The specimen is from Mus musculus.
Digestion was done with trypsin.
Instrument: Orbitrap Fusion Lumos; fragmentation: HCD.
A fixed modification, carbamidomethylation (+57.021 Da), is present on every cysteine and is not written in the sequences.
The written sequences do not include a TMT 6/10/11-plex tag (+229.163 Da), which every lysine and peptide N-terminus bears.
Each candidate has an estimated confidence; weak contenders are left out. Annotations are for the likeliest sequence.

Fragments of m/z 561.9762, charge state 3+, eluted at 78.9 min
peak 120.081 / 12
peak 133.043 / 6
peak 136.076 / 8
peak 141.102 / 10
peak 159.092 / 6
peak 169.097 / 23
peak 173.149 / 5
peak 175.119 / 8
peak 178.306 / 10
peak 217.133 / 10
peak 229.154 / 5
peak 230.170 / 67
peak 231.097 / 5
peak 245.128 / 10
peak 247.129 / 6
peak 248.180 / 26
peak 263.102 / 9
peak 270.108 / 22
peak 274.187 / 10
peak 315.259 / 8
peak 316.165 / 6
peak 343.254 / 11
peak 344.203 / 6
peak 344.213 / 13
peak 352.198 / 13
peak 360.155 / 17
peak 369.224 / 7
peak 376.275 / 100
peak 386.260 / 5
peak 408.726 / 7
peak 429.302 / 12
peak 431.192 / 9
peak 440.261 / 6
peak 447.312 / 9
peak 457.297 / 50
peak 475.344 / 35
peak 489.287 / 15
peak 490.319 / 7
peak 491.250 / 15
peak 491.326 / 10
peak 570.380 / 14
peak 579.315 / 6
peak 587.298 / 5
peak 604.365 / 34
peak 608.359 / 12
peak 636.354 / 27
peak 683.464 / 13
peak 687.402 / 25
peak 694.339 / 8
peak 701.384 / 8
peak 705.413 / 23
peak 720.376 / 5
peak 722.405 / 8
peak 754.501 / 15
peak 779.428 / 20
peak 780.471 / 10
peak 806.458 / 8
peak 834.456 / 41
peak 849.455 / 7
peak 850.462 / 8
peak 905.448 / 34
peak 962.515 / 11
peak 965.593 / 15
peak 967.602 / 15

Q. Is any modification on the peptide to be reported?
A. No, none to report.

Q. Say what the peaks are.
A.
- y1, 376.28
- y2, 475.34
- y4, 722.41
- y5, 779.43
- y6, 850.46
- b1, 344.21
- b2, 457.30
- b3, 604.37
- b4, 705.41
- b5, 834.46
- b7, 962.52
- b4-H2O, 687.40
- a2, 429.30
- a5, 806.46
- internal LFTE, 491.25
- Imm-F, 120.08
- Imm-C(cam), 133.04
- tag ion, 230.17

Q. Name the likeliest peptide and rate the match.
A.
- NLFTEAGCSVK	very high, 99%
Likely co-fragmented peptide: INLIAPPR/2 at m/z 561.86, with y1 175.12, y3 369.22, y4 440.26, b3 570.38, b4 683.46, b5 754.50, y7 780.47